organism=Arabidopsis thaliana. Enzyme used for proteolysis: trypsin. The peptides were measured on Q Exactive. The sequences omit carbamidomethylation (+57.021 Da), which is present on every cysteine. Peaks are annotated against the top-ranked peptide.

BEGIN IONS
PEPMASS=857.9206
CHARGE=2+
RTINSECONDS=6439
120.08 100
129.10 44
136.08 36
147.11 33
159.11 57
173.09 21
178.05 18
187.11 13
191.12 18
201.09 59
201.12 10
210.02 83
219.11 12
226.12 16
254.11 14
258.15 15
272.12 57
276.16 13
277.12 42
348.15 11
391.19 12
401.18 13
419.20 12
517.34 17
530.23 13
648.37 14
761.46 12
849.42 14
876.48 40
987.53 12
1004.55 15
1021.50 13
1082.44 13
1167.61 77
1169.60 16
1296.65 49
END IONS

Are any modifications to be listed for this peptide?
None to report.

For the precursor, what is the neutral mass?
1713.827 Da = 2 × (m/z − 1.00728).

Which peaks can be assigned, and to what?
147.11 is y1+ +K; 276.16 is y2+ +E; 517.34 is y4+ +KL; 648.37 is y5+ +M; 761.46 is y6+ +L; 876.48 is y7+ +D; 1004.55 is y8+ +Q; 1167.61 is y9+ +Y; 1296.65 is y10+ +E; 201.09 is b2+ +EA; 272.12 is b3+ +A; 419.20 is b4+ +F; 129.10 is y1-H2O+; 258.15 is y2-H2O+; 987.53 is y8-NH3+; 254.11 is b3-H2O+; 401.18 is b4-H2O+; 530.23 is b5-H2O+; 173.09 is a2+; 391.19 is a4+; 849.42 is p-NH3++; 191.12 is int(AF-CO); 219.11 is int(AF); 277.12 is int(FE); 348.15 is int(AFE); 120.08 is F immonium; 136.08 is Y immonium

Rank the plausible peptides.
EAAFEYQDLMKLEK (prob. 0.99)

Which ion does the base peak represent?
Assignment for m/z 120.08: F immonium, i.e. the immonium ion of phenylalanine.

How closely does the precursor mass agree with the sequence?
Referenced to the computed m/z of 857.9215, the error is -1.0 ppm.